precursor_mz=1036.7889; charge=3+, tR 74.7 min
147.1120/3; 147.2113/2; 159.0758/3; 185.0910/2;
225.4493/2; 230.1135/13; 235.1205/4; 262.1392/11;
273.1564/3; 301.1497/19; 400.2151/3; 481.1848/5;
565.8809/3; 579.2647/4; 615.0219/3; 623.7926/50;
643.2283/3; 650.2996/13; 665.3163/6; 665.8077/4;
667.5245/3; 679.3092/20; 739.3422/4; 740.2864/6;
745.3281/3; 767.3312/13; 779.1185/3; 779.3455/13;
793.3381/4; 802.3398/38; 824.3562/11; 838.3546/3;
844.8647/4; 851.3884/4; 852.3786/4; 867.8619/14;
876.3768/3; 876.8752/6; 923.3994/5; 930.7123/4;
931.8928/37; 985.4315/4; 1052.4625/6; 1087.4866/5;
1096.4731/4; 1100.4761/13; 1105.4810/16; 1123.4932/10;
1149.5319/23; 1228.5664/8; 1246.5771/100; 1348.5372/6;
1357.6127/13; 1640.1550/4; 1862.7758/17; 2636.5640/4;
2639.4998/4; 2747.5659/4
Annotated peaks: 1246.58 (y12), 623.79 (y12 2+), 802.34 (b16 2+), 931.89 (b18 2+), 1149.53 (y11), 679.31 (b14 2+), 301.15 (b4), 1862.78 (b18), 1105.48 (b12-H2O), 867.86 (b17 2+), 767.33 (b8), 230.11 (b3), 1357.61 (b14), 650.30 (y6), 779.35 (y7), 824.36 (b9), 262.14 (y2), 1123.49 (b12), 1228.57 (y12-H2O), 740.29 (int(PHMDMQ)), 876.88 (y16 2+ isotope), 1052.46 (y10), 481.18 (int(PHMD)), 579.26 (y5), 235.12 (int(PH)), 793.34 (b16-H2O 2+), 876.38 (y16 2+), 147.11 (y1), 400.22 (b5), 273.16 (a4), 159.08 (b2)
Suggested sequence: SAAAVDDHGPTTPHMDMQPPTTAEASTEDK
ID confidence: 99%
Other contenders: nothing close
Mods: none
Formula: C127H198N36O51S2
Calculated monoisotopic mass: 3107.3448 Da
Error: +0.0 ppm
Matched intensity: 82%
Bond coverage: 18 of 29
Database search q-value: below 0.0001
Organism: Bdellovibrio bacteriovorus
Measured neutral mass: 3107.345 Da

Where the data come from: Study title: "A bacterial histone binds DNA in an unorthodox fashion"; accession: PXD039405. Recorded for this sample: organism: Bdellovibrio bacteriovorus; material: cells; extract: whole cell extract; method: Q Exactive, HCD, 120 min gradient. Protease used: trypsin. Spectra were acquired by HCD fragmentation.